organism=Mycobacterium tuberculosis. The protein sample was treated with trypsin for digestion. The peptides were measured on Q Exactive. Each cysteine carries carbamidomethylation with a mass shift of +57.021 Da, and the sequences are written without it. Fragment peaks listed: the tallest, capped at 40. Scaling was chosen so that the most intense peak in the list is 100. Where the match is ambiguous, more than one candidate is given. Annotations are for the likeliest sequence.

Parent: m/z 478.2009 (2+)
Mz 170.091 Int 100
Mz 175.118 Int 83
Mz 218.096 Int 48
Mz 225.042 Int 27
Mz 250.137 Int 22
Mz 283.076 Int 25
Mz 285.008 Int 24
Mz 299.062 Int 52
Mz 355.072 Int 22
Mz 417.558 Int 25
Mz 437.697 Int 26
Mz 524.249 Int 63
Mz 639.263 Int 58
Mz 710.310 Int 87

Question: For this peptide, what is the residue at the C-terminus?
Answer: Arginine, written R.

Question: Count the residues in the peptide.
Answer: Residue count: 8.

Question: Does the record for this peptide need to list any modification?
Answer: None to report.

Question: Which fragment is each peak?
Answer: 710.310 is y6+; 175.118 is y1+; 524.249 is y4+; 639.263 is y5+; 218.096 is a2+

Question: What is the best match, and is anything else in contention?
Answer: {"NMADAYDR": "99%"}

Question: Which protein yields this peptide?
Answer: 3-ketoacyl-CoA thiolase (fadI, A0A045GLW2), residues 211 to 218 (not unique: other genes encoding it, 1).

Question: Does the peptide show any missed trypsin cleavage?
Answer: Count: 0.

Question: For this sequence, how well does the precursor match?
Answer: The expected m/z is 478.2005, making the error +0.7 ppm.